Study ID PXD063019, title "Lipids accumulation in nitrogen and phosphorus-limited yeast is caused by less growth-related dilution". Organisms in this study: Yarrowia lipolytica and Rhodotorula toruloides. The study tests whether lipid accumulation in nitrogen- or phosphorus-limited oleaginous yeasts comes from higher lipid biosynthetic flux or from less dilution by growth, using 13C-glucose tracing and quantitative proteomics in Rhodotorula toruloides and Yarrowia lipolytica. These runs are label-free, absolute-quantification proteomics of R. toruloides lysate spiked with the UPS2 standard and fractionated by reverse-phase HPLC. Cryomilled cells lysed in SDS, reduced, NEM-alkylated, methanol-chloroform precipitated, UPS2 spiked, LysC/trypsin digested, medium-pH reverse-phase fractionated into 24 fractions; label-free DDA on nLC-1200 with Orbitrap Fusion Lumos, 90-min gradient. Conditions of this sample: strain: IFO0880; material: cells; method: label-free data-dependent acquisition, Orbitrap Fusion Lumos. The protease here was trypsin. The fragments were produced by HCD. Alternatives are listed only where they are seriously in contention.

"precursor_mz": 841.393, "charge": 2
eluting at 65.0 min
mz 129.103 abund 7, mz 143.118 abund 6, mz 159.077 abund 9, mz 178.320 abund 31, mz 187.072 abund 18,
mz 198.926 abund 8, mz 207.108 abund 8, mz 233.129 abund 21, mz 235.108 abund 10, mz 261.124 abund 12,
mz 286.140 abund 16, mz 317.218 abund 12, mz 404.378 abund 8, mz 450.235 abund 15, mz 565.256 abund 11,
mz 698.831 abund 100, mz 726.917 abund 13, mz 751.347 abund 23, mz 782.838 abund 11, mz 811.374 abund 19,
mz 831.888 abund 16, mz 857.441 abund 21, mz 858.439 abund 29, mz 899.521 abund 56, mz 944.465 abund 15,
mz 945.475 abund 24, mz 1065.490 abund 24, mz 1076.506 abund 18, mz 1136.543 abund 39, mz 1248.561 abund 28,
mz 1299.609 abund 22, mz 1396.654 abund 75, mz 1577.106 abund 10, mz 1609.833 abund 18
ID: DAVPYASNIWDSTSR, almost certain
Formula: C73H108N20O26 | Monoisotopic mass: 1680.7744 Da | Intensity explained: 52% | Measured neutral mass: 1680.771 Da
Labelled peaks:
| m/z | ion |
|---|---|
| 450.235 | y4 |
| 565.256 | y5 |
| 751.347 | y6 |
| 1065.490 | y9 |
| 1136.543 | y10 |
| 1299.609 | y11 |
| 1396.654 | y12 |
| 698.831 | y12++ |
| 187.072 | b2 |
| 286.140 | b3 |
| 159.077 | a2 |
| 233.129 | int(PY-CO) |
| 235.108 | int(YA) |
| 261.124 | int(PY) |